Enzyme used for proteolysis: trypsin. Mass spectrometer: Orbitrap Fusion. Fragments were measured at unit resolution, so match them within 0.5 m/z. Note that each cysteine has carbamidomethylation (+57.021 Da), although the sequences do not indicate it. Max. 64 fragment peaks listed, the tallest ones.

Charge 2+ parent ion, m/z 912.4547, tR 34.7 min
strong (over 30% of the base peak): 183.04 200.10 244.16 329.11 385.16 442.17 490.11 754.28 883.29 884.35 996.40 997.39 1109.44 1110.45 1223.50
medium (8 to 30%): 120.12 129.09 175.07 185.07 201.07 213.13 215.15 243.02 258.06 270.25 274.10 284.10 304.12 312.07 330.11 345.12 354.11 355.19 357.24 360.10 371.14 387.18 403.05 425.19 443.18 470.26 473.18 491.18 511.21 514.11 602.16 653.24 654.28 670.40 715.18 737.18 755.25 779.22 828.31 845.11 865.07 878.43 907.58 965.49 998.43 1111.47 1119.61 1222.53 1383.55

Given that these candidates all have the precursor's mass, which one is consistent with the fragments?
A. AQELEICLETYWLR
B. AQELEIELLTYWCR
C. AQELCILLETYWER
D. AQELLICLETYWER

Best fit: C
Number of matched b and y ions: 5 for A, 4 for B, 15 for C and 11 for D.

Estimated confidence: firm, 99%
Peak annotations: 175.07 y1, 183.04 b2-17, 200.10 b2, 304.12 y2, 312.07 b3-17, 329.11 b3, 425.19 b4-17, 442.17 b4, 443.18 b4 iso1, 473.18 y3-17, 490.11 y3, 491.18 y3 iso1, 602.16 b5, 653.24 y4, 654.28 y4 iso1, 715.18 b6, 737.18 y5-17, 754.28 y5, 755.25 y5 iso1, 828.31 b7, 883.29 y6, 884.35 y6 iso1, 996.40 y7, 997.39 y7 iso1, 1109.44 y8, 1110.45 y8 iso1, 1222.53 y9